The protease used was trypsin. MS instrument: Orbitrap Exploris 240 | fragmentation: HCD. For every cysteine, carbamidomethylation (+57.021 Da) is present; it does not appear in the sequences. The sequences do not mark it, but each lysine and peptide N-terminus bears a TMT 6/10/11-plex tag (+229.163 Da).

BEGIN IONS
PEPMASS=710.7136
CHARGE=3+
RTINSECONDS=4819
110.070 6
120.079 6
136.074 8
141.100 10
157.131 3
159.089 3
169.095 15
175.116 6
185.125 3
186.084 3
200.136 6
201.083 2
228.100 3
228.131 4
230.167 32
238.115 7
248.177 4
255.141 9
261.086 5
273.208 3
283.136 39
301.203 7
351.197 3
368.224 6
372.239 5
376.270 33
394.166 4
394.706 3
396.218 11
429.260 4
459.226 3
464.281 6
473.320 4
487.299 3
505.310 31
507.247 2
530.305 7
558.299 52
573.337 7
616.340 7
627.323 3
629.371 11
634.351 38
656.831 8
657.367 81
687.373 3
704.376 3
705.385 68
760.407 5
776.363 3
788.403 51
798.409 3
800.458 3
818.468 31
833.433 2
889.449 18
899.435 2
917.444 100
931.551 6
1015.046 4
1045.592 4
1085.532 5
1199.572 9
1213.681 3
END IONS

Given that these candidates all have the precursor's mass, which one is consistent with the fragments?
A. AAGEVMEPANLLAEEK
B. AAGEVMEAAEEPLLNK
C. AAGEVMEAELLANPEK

A (AAGEVMEPANLLAEEK).

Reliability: 99%
Explained peaks:
| m/z | ion |
|---|---|
| 141.100 | internal PA-28 |
| 157.131 | internal LA-28 |
| 169.095 | internal PA |
| 185.125 | internal LA |
| 186.084 | internal AN |
| 200.136 | internal NL-28 |
| 201.083 | internal AE |
| 228.131 | internal NL |
| 230.167 | whole tag |
| 261.086 | internal ME |
| 273.208 | a1 |
| 283.136 | internal PAN |
| 301.203 | b1 |
| 372.239 | b2 |
| 376.270 | y1 |
| 396.218 | internal PANL |
| 429.260 | b3 |
| 487.299 | y2-18 |
| 505.310 | y2 |
| 530.305 | a4 |
| 558.299 | b4 |
| 616.340 | y3-18 |
| 629.371 | a5 |
| 634.351 | y3 |
| 657.367 | b5 |
| 687.373 | y4-18 |
| 705.385 | y4 |
| 760.407 | a6 |
| 788.403 | b6 |
| 800.458 | y5-18 |
| 818.468 | y5 |
| 889.449 | a7 |
| 899.435 | b7-18 |
| 917.444 | b7 |
| 931.551 | y6 |
| 1045.592 | y7 |
| 1085.532 | b9 |
| 1199.572 | b10 |
| 1213.681 | y9 |